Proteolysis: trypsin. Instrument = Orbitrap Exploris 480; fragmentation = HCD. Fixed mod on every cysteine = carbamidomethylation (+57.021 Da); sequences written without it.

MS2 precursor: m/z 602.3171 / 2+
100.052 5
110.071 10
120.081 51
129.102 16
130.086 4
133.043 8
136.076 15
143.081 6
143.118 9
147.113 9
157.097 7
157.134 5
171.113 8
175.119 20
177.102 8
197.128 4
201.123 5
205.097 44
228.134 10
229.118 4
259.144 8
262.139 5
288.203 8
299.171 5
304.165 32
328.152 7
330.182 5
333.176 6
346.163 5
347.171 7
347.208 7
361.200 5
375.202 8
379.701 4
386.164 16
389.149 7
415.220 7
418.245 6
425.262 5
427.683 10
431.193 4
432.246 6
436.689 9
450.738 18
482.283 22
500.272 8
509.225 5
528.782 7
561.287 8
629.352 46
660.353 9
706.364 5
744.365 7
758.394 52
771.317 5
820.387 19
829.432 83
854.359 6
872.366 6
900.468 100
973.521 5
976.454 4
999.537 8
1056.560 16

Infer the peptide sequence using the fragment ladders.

The precursor sits at m/z 602.3171 with charge 2+, so the neutral mass is 1202.620 Da.

Take water plus a proton (19.018) as the start and read the y series from the C-terminus:
y1 175.119: +156.101 = R
y2 288.203: +113.084 = L/I
y3 425.262: +137.059 = H
y4 482.283: +57.021 = G
y5 629.352: +147.069 = F
y6 758.394: +129.042 = E
y7 829.432: +71.038 = A
y8 900.468: +71.036 = A
y9 999.537: +99.069 = V
y10 1056.560: +57.023 = G
Step from the last y ion to MH+: 147.07 = F

b series, read from the N-terminus, starting from a proton (1.007):
b2 205.097: +204.090 = perhaps F + G (order unknown)
b3 304.165: +99.068 = V
b4 375.202: +71.037 = A

Calculated mass 1202.620 Da; matched peptide FGVAAEFGHIR. These steps cannot tell L from I.

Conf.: 99%
Marked peaks: imm(H) (110.07) | imm(F) (120.08) | internal-GV-CO (129.10) | internal-AA (143.08) | internal-VA-CO (143.12) | internal-GV (157.10) | internal-VA (171.11) | y(1) (175.12) | a(2) (177.10) | b(2) (205.10) | internal-GVA (228.13) | y(2) (288.20) | internal-GVAA (299.17) | b(3) (304.17) | a(4) (347.21) | b(4) (375.20) | y(6)++ (379.70) | y(7)++ (415.22) | y(3) (425.26) | y(8)++ (450.74) | y(4) (482.28) | y(9)++ (500.27) | y(10)++ (528.78) | y(5) (629.35) | y(6) (758.39) | y(7) (829.43) | y(8) (900.47) | y(9) (999.54) | y(10) (1056.56)
Probable co-eluting peptide: HAHYFDTLCVEVADK (3+, m/z 602.28): y(1) (147.11) | y(2) (262.14) | y(3) (333.18) | b(3) (346.16) | y(4) (432.25) | b(4) (509.23) | y(5) (561.29) | y(6) (660.35) | b(6) (771.32) | y(7) (820.39) | b(7) (872.37)